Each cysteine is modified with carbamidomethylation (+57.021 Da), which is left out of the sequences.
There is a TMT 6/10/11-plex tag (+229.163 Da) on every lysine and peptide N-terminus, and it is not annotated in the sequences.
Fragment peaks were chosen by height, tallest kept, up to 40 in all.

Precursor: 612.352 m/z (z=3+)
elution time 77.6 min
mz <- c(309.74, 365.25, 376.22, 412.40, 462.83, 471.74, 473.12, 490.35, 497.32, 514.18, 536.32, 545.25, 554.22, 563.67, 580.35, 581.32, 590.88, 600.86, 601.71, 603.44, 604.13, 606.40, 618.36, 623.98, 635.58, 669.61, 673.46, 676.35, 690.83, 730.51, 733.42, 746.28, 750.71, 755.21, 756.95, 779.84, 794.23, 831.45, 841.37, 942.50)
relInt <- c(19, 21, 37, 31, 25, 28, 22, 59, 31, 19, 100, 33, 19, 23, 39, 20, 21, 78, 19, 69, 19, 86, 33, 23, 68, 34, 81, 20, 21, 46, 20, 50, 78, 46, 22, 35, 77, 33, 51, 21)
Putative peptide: VGSPATVTFQQNK, probability 0.99
Elemental formula: C76[13C]8H137N19[15N]2O24
Theoretical neutral mass: 1834.0354 Da
Intensity explained: 46%
Backbone bonds with an ion: 7 of 12
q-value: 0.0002
Source protein: Nucleosome-remodeling factor subunit BPTF (BPTF, Q12830)
Position in protein: 2096-2108
Taxon: Homo sapiens
Residues whose order the peaks leave open: V1-S3, P4-V7
Fragment annotation: 376.22 is y1 +K | 490.35 is y2 +N | 618.36 is y3 +Q | 309.74 is y3^2+ | 746.28 is y4 +Q | 473.12 is b3 +VGS | 841.37 is b7 | 942.50 is b8 +T | 471.74 is b8^2+ | 545.25 is b9^2+ +F | 673.46 is b11^2+ +QQ | 730.51 is b12^2+ +N | 412.40 is b7-H2O^2+ | 462.83 is b8-H2O^2+ | 536.32 is b9-H2O^2+ | 606.40 is p-H2O^3+

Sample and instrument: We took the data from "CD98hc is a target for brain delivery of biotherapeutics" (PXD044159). The material is from Homo sapiens. The study engineers an Fc-based transport vehicle binding CD98hc (SLC3A2) to carry antibodies across the blood-brain barrier, and characterises its kinetics and biodistribution in knock-in mice and cynomolgus monkeys. These runs are TMT-multiplexed proteomics of isolated brain vessels (capillaries), likely used to profile membrane transporter targets such as CD98hc at the blood-brain barrier. The runs are two TMT sets, each split into 8 high-pH fractions. The digesting enzyme was trypsin. The instrument was Orbitrap Fusion, and the fragmentation method was CID. Low-resolution MS/MS; allow 0.5 m/z on fragment masses.